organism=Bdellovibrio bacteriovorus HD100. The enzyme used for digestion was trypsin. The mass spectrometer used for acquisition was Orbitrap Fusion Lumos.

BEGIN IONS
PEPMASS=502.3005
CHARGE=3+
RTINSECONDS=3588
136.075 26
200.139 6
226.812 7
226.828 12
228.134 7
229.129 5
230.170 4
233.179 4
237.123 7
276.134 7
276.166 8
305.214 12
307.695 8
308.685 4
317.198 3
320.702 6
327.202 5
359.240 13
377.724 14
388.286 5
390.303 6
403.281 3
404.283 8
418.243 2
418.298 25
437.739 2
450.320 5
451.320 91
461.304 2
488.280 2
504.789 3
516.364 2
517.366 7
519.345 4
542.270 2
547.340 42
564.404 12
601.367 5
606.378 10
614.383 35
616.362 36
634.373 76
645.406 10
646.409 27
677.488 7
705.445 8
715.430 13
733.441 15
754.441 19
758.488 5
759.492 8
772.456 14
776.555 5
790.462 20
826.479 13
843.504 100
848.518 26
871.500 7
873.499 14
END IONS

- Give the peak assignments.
  451.320 [y_1]; 614.383 [y_2]; 307.695 [y_2^2+]; 715.430 [y_3]; 772.456 [y_4]; 418.298 [b_1]; 547.340 [b_2]; 634.373 [b_3]; 733.441 [b_4]; 790.462 [b_5]; 754.441 [y_4-H2O]; 377.724 [y_4-H2O^2+]; 616.362 [b_3-H2O]; 873.499 [b_6-H2O]; 390.303 [a_1]; 519.345 [a_2]; 606.378 [a_3]; 705.445 [a_4]; 136.075 [Y immonium]; 305.214 [tag ion]

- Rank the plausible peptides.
  [TMTpro]-LESVGTYK[TMTpro] (0.99)

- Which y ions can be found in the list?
  y1, y2, y3 and y4.